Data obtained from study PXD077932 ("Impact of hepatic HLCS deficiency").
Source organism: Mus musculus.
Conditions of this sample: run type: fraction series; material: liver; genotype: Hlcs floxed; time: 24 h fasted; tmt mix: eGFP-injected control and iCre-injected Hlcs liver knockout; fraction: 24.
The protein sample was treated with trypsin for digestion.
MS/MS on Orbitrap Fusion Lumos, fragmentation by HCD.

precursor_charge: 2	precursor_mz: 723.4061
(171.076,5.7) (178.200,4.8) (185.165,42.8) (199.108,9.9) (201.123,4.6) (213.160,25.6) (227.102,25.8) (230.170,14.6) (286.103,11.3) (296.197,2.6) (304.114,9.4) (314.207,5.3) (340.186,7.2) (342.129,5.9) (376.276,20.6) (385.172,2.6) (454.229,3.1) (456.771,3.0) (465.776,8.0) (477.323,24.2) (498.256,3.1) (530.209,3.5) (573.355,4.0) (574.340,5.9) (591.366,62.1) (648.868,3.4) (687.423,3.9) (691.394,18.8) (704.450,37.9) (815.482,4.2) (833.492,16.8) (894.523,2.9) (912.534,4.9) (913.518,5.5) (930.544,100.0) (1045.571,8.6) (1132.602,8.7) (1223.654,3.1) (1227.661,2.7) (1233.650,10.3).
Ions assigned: y1 at 376.276 | y2 at 477.323 | y3 at 591.366 | y4 at 704.450 | y5 at 833.492 | y6 at 930.544 | y6++ at 465.776 | y7 at 1045.571 | y8 at 1132.602 | y9 at 1233.650 | b2 at 213.160 | b3 at 314.207 | y3-H2O at 573.355 | y3-NH3 at 574.340 | y4-NH3 at 687.423 | y5-H2O at 815.482 | y6-H2O at 912.534 | y6-NH3 at 913.518 | y6-H2O++ at 456.771 | b3-H2O at 296.197 | b5-H2O at 498.256 | a2 at 185.165 | internal-PE-CO at 199.108 | internal-VT at 201.123 | internal-PE at 227.102 | internal-TSD-H2O at 286.103 | internal-TSD at 304.114 | internal-PEI at 340.186 | internal-DPE at 342.129 | internal-PEIN at 454.229 | whole tag at 230.170
Match: LVTSDPEINTK[TMT6plex] (99%)
Calculated monoisotopic mass: 1444.7976 Da
Error: +0.0 ppm
Intensity explained: 91%
Cleavages seen: 9 of 10
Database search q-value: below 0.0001
From protein: Nuclear migration protein nudC (Nudc, O35685)
Residues: 258-268
Observed mass: 1444.798 Da
Order not fixed by the main ion series: L1-V2